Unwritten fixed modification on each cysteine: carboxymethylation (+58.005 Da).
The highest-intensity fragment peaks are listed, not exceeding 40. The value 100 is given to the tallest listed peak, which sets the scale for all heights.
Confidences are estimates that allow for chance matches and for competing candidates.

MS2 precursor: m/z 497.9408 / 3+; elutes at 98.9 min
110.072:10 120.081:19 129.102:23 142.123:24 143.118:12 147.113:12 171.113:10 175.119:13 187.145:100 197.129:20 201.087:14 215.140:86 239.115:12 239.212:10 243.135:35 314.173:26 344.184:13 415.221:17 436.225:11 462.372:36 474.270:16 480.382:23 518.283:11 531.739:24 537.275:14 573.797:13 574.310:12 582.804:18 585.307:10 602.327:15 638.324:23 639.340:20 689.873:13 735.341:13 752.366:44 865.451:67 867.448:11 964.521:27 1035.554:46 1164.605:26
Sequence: ITLEAVLNTTCKK (very high, 99%)
Mods: only the fixed ones
Monoisotopic mass: 1490.8014 Da
Intensity explained: 75%
Bond coverage: 11 of 12
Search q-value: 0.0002
Protein: Zinc finger CCHC domain-containing protein 17 (ZCCHC17, Q9NP64)
Organism: Homo sapiens
Observed mass: 1490.801 Da
Residues whose order the peaks leave open: C11-K12
Matched peaks:
110.072 10 ?
120.081 19 ?
129.102 23 y1-H2O
142.123 24 ?
143.118 12 AV-CO internal
147.113 12 y1
171.113 10 AV internal
175.119 13 ?
187.145 100 a2
197.129 20 b2-H2O
201.087 14 EA internal
215.140 86 b2
239.115 12 ?
239.212 10 ?
243.135 35 LE internal
314.173 26 LEA internal
344.184 13 TLE internal
415.221 17 TLEA internal
436.225 11 y3
462.372 36 ?
474.270 16 ?
480.382 23 ?
518.283 11 y9^2+
531.739 24 ?
537.275 14 y4
573.797 13 y10-H2O^2+
574.310 12 ?
582.804 18 y10^2+
585.307 10 ?
602.327 15 ?
638.324 23 y5
639.340 20 y11^2+
689.873 13 y12^2+
735.341 13 y6-NH3
752.366 44 y6
865.451 67 y7
867.448 11 ?
964.521 27 y8
1035.554 46 y9
1164.605 26 y10

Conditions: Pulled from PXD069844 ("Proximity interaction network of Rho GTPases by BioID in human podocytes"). Source species: Homo sapiens. The sample: material: immortalized podocytes, streptavidin pulldown; treatment: BioID bait Rac1; genotype: wild type. Digestion of the proteins employed trypsin. The data come from Orbitrap Fusion.